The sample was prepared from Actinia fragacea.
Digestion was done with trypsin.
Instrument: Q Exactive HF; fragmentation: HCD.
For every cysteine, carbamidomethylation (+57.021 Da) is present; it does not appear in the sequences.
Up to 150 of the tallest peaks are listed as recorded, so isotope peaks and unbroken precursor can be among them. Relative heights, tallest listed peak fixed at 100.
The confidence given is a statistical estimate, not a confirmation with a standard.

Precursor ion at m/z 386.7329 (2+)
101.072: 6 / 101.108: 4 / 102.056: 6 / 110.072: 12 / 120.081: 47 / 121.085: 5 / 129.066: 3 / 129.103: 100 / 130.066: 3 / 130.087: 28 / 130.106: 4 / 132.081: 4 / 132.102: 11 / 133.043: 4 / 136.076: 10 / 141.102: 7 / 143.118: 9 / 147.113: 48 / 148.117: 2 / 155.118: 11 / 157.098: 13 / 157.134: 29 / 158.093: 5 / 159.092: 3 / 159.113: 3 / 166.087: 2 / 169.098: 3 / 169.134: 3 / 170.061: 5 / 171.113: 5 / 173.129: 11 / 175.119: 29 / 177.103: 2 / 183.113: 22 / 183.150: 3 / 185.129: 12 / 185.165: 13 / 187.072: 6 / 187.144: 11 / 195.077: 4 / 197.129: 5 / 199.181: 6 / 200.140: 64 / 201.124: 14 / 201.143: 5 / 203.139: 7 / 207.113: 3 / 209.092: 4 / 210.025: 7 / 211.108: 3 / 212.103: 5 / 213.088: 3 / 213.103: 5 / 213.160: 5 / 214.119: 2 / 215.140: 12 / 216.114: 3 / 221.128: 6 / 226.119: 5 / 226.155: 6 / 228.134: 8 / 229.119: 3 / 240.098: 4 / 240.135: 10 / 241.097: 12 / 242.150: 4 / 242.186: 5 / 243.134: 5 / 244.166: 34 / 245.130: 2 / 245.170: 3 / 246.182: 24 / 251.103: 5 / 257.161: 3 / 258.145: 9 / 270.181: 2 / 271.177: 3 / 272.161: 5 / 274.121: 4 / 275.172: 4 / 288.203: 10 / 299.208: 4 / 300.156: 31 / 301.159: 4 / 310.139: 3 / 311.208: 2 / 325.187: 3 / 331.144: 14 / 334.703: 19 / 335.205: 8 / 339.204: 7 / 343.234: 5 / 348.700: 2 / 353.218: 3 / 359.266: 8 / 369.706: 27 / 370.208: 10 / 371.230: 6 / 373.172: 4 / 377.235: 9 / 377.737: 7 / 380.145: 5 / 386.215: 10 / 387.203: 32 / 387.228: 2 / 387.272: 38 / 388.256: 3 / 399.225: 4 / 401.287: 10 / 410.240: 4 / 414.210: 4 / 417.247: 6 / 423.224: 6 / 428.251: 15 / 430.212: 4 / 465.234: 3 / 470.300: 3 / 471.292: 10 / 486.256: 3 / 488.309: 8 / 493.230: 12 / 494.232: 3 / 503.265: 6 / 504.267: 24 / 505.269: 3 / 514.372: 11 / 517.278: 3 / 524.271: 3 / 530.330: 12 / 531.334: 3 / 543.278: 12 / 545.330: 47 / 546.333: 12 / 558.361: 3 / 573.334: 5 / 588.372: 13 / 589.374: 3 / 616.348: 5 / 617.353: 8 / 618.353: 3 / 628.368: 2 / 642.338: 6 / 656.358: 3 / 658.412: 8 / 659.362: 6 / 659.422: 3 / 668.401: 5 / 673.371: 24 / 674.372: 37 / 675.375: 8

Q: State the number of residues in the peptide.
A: It contains 7 residues.

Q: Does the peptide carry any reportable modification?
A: None to report.

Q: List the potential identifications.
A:
#1 NLGELVK (confidence 99%)

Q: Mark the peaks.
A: 129.103 = y1-H2O; 200.140 = a2; 147.113 = y1; 545.330 = y5; 130.087 = y1-NH3; 246.182 = y2; 546.333 = y5 M+1; 488.309 = y4; 228.134 = b2; 359.266 = y3; 658.412 = y6; 102.056 = immonium E; 201.143 = a2 M+1; 101.108 = immonium K; 130.106 = y1-H2O M+1; 257.161 = a3; 470.300 = y4-H2O; 211.108 = b2-NH3; 148.117 = y1 M+1

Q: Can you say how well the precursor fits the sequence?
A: The theoretical m/z is 386.7318, which gives an error of +2.8 ppm.

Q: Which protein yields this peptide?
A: V-type proton ATPase subunit C (LOC116298391, A0A6P8I469, Actinia tenebrosa), residues 162 to 168.